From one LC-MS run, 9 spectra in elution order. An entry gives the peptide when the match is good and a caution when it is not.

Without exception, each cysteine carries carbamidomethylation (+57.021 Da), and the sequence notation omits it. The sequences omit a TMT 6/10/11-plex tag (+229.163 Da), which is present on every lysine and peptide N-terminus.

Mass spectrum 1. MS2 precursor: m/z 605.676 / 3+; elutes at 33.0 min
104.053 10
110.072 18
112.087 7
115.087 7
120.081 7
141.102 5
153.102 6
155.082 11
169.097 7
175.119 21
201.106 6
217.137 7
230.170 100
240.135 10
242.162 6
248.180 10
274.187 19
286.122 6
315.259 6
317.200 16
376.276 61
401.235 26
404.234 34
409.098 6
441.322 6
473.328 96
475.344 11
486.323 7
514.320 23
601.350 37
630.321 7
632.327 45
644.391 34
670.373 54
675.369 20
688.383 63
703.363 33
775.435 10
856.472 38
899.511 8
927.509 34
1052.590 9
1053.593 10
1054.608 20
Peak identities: 376.276 y1 | 473.328 y2 | 644.391 y4 | 775.435 y5 | 401.235 b2 | 514.320 b3 | 601.350 b4 | 688.383 b5 | 856.472 b7 | 927.509 b8 | 670.373 b5-H2O | 486.323 a3 | 899.511 a8 | 141.102 internal PA-CO | 169.097 internal PA | 240.135 internal PAA | 104.053 Imm-M | 230.170 cleaved tag
Plausible peptides: {"GNLSSPAAIMGNPK": "99%"}

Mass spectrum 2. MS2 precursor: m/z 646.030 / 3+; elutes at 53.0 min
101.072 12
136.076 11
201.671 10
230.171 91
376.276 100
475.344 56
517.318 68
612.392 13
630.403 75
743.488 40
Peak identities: 376.276 y1 | 475.344 y2 | 517.318 b3 | 630.403 b4 | 743.488 b5 | 612.392 b4-H2O | 101.072 Imm-Q | 230.171 cleaved tag
Plausible peptides: {"VSTILQQSDMEVK": "90%"}

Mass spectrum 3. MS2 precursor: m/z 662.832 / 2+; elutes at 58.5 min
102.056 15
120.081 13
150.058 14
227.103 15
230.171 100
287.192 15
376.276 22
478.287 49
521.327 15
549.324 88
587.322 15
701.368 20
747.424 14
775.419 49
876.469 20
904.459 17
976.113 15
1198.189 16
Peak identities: 150.058 y1 | 478.287 b2 | 549.324 b3 | 775.419 b5 | 904.459 b6 | 521.327 a3 | 747.424 a5 | 876.469 a6 | 227.103 internal PE | 102.056 Imm-E | 120.081 Imm-F | 230.171 cleaved tag
Plausible peptides: {"TFAPEEISAM": "99%"}

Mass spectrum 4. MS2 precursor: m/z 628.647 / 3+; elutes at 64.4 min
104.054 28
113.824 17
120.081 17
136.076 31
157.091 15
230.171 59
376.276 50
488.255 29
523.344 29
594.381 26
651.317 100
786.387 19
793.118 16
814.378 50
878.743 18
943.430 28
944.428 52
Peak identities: 376.276 y1 | 523.344 y2 | 594.381 y3 | 488.255 b2 | 651.317 b3 | 814.378 b4 | 943.430 b5 | 786.387 a4 | 104.054 Imm-M | 120.081 Imm-F | 136.076 Imm-Y | 230.171 cleaved tag | 944.428 b5 M+1
Plausible peptides: {"EEYYEAM[Oxidation]QAFK picked at isotope +1": "99%"}

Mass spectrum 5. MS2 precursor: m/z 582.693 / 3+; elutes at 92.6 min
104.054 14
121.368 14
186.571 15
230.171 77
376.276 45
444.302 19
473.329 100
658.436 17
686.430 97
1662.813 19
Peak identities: 376.276 y1 | 473.329 y2 | 444.302 b2 | 686.430 b4 | 658.436 a4 | 104.054 Imm-M | 230.171 cleaved tag
Plausible peptides: {"ITLEIMTLQPK picked at isotope +1": "90%"}

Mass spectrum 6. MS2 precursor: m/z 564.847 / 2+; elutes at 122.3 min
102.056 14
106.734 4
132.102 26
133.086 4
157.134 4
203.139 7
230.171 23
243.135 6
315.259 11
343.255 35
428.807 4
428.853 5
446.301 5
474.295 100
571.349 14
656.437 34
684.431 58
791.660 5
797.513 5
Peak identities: 132.102 y1 | 203.139 y2 | 343.255 b1 | 474.295 b2 | 571.349 b3 | 684.431 b4 | 797.513 b5 | 315.259 a1 | 446.301 a2 | 656.437 a4 | 243.135 internal LE | 102.056 Imm-E | 230.171 cleaved tag
Plausible peptides: {"LMPILEAI": "99%"}

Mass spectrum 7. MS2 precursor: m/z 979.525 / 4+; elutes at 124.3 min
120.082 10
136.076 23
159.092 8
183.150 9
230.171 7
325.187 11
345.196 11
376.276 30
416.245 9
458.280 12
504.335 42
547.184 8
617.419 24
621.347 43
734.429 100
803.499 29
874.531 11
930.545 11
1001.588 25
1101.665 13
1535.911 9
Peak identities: 376.276 y1 | 504.335 y2 | 617.419 y3 | 803.499 y4 | 874.531 y5 | 345.196 b1 | 458.280 b2 | 621.347 b3 | 734.429 b4 | 930.545 b6 | 1001.588 b7 | 325.187 internal PIN | 120.082 Imm-F | 136.076 Imm-Y | 159.092 Imm-W | 230.171 cleaved tag
Plausible peptides: {"DIYLPVAVPINPDGTFSIETYEDFLAWIQK picked at isotope +2": "85%"}

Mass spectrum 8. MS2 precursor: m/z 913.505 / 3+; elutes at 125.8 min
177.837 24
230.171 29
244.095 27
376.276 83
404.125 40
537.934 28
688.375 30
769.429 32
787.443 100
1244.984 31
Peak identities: 376.276 y1 | 688.375 b4 | 787.443 b5 | 769.429 b5-H2O | 244.095 internal QD | 404.125 internal CQD | 230.171 cleaved tag
Plausible peptides: {"ELESVCQDVLTLLDQYLIK picked at isotope +1": "60%"}

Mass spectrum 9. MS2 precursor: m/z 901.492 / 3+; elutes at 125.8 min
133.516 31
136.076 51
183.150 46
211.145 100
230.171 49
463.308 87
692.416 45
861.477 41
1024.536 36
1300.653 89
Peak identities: 463.308 y2 | 692.416 y5 | 861.477 b6 | 1024.536 b7 | 1300.653 b9 | 183.150 internal PL-CO | 211.145 internal PL | 136.076 Imm-Y | 230.171 cleaved tag
Plausible peptides: {"VSQMVSYFEPLIMAAIGTASK picked at isotope +1": "90%"}

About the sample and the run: The sample was obtained from Danio rerio. enzyme=trypsin. The mass spectrometer used for acquisition was Q Exactive.